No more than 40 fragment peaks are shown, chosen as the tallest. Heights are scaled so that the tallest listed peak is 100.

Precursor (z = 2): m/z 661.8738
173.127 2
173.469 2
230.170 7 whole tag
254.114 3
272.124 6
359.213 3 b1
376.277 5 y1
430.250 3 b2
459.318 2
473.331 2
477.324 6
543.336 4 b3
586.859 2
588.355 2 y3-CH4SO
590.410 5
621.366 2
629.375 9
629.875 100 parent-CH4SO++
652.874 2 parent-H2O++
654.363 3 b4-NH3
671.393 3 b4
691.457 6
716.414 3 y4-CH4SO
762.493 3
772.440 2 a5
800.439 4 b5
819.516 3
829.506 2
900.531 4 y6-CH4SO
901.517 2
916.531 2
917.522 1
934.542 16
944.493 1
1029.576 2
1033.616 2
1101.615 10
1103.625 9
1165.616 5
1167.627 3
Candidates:
* (+229.16)-EALQEM(+15.99)K(+229.16), 90%
Modifications: a TMT 6/10/11-plex tag on the N-terminus, oxidation on M6 and a TMT 6/10/11-plex tag on K7 | Molecular formula: C51[13C]8H101N11[15N]2O18S | Precursor mass error: +1.0 ppm | Bonds covered: 6 of 6 | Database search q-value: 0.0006 | Protein: Calcium-transporting ATPase (CHLRE_09g388850v5, A0A2K3DDM4) | Location: 673-679 | Taxon: Chlamydomonas reinhardtii | Observed mass: 1321.733 Da

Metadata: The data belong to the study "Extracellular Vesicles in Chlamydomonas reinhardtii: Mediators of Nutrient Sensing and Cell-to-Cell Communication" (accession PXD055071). In terms of species, the sample is from Chlamydomonas reinhardtii. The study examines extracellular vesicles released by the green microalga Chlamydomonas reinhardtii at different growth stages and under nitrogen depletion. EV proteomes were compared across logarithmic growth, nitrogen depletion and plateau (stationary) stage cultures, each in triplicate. The sample: material: extracellular vesicles from culture medium. Cleavage enzyme: trypsin. The mass spectrometer used was Orbitrap Fusion, with HCD as the fragmentation method.